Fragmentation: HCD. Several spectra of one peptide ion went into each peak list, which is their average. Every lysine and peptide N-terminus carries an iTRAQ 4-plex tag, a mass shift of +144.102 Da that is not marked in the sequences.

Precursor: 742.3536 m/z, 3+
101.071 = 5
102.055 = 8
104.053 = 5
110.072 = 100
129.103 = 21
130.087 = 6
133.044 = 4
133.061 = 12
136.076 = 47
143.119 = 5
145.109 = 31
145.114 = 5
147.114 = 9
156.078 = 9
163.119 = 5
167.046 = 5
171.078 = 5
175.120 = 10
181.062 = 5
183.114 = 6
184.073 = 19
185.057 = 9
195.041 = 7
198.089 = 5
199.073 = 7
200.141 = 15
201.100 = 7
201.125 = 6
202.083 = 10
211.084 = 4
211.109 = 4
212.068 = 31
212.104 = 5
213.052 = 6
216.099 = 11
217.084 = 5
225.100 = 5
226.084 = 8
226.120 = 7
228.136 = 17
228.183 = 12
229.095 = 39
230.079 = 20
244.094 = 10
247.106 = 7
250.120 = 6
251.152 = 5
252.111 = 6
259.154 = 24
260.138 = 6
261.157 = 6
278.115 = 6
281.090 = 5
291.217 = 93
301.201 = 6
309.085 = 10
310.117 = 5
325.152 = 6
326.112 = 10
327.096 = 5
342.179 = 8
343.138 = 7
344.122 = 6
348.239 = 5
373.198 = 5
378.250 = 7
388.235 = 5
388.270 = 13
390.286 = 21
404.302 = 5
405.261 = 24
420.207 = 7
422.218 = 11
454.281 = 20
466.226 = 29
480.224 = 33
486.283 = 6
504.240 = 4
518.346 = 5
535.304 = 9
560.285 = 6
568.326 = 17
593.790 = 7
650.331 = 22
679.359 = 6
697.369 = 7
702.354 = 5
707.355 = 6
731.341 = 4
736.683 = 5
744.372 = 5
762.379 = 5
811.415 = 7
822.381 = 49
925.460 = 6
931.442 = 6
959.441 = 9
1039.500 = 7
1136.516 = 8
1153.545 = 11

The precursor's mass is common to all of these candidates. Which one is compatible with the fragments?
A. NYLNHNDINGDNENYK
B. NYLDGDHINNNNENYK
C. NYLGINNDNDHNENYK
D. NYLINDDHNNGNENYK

Option: B; peptide: NYLDGDHINNNNENYK. Match counts for b and y ions: 9 for A, 18 for B, 8 for C and 8 for D.

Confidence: very strong, 99%
Interpreted peaks: 102.06 [Imm-E], 110.07 [Imm-H], 136.08 [Imm-Y], 145.11 [intact tag], 200.14 [int IN-CO], 201.10 [int NN-CO], 216.10 [int NE-CO], 226.08 [int NE-H2O], 228.14 [int IN], 229.10 [int NN], 244.09 [int NE], 250.12 [int NY-CO], 251.15 [int HI], 259.15 [b1], 278.12 [int NY], 291.22 [y1], 310.12 [int GDH], 342.18 [int INN], 343.14 [int NNN], 422.22 [b2], 454.28 [y2], 480.22 [b7^2+], 535.30 [b3], 568.33 [y3], 593.79 [b9^2+], 650.33 [b4], 679.36 [y4-H2O], 697.37 [y4], 702.35 [y10^2+], 707.36 [b5], 736.68 [p-NH3^3+], 811.42 [y5], 822.38 [b6], 925.46 [y6], 931.44 [a7], 959.44 [b7], 1039.50 [y7], 1136.52 [y8-NH3], 1153.55 [y8]